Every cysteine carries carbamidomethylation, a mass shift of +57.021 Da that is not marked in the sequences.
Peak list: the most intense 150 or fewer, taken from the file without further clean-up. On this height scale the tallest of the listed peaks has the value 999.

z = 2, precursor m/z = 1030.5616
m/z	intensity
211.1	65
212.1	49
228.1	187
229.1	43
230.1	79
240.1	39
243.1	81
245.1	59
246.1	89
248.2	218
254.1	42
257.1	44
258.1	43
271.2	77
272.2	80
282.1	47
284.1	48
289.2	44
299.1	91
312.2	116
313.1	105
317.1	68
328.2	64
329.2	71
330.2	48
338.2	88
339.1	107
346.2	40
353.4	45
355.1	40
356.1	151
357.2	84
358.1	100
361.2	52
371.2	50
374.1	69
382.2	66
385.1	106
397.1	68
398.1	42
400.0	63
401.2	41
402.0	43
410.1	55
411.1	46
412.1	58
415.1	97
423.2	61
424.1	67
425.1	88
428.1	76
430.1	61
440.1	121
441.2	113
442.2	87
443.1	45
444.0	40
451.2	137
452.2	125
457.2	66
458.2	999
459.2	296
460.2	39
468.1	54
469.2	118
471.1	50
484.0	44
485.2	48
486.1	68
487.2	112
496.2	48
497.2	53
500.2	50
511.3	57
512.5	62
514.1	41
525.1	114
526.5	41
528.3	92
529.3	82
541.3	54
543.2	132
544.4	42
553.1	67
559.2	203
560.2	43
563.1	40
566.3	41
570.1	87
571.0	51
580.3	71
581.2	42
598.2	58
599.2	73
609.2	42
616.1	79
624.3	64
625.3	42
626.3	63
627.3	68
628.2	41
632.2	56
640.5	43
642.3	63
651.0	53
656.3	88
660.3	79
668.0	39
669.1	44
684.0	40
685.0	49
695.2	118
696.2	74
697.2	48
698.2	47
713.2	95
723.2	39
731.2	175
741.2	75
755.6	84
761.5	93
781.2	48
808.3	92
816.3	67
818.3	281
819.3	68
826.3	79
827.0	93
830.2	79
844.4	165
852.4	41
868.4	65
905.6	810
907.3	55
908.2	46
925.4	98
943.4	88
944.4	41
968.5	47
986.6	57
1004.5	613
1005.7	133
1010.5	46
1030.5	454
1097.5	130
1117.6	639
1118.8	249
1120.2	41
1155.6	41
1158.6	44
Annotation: y2 = 248.2, y3 = 361.2, y4 = 458.2, y6 = 660.3, y7 = 761.5, y8 = 818.3, y9 = 905.6, y10 = 1004.5, y11 = 1117.6, b3 = 246.1, b4 = 317.1, b5 = 374.1, b6 = 487.2, b7 = 616.1, b8 = 731.2, b9 = 844.4, b10 = 943.4, b12 = 1155.6, y2-18 = 230.1, y5-18 = 541.3, y6-18 = 642.3, b3-18 = 228.1, b4-18 = 299.1, b5-18 = 356.1, b6-18 = 469.2, b7-18 = 598.2, b8-18 = 713.2, b10-18 = 925.4, a5 = 346.2, a9 = 816.3, y5 or y11(2+) = 559.2, y8 isotope = 819.3, b10 isotope = 944.4, y10 isotope = 1005.7, y11 isotope = 1118.8
Rank 1: STGAGLEDIVIVSGTTTPITK (99%)
Mods: none; Formula: C89H154N22O33; Calculated monoisotopic mass: 2059.1049 Da; Bonds covered: 16 of 20; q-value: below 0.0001; Measured neutral mass: 2059.109 Da

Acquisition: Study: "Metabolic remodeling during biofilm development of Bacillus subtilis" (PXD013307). Derived from Bacillus subtilis subsp. subtilis NCIB 3610 = ATCC 6051 = DSM 10. Sample details: strain: NCIB 3610; material: pellicle biofilm cells; time: 32 h. Proteolysis was carried out with trypsin. Fragmentation | HCD. Expect fragment mass errors of up to 0.5 m/z.